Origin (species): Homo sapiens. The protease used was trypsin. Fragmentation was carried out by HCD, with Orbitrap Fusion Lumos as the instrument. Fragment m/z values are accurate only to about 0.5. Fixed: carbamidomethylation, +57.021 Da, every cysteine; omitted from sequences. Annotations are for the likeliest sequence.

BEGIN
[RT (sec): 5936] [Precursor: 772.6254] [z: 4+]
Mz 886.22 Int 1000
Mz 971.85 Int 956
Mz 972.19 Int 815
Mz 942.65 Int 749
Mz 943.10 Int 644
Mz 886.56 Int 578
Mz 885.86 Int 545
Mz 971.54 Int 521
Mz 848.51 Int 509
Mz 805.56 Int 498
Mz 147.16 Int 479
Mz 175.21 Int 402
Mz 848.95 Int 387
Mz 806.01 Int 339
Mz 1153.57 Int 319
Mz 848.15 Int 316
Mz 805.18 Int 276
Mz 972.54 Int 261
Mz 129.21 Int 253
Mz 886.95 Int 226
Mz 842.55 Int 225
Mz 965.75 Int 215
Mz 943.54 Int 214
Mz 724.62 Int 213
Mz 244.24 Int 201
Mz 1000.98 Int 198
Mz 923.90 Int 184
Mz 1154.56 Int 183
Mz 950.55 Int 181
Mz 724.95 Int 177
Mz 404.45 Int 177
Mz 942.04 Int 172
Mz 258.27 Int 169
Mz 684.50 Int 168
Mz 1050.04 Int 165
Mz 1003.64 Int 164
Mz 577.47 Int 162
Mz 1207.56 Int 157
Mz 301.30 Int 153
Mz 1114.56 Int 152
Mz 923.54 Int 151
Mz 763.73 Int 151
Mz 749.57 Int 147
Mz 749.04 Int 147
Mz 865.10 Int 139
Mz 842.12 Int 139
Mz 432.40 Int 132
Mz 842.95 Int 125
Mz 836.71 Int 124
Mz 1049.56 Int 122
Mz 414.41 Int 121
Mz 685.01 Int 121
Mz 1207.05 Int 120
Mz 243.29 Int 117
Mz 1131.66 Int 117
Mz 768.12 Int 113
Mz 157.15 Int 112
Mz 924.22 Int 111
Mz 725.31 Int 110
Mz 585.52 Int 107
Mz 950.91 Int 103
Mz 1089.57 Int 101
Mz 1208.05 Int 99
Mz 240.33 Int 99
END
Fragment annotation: y1 (147.16); y4 (585.52); y9 (1153.57); y9++ (577.47); y11++ (684.50); y12++ (749.04); y13++ (805.56); y16++ (942.04); y18++ (1049.56); y20++ (1207.56); y21+++ (848.51); y22+++ (886.22); y25+++ (971.85); b2 (175.21); b5 (432.40); y1-H2O (129.21); b2-H2O (157.15); parent-H2O++++ (768.12); y9 M+1 (1154.56)
Sequence: SSSGLLEWESKSDALETLGFLNHYQM[+15.9949]K with an M+1 precursor (0.85)
Modified residues: oxidation on M26 | Chemical formula: C136H208N34O46S | Calculated mass: 3085.4703 Da | Bonds covered: 12 of 26 | Taxon: Homo sapiens | Precursor neutral mass: 3086.472 Da (M+1 peak)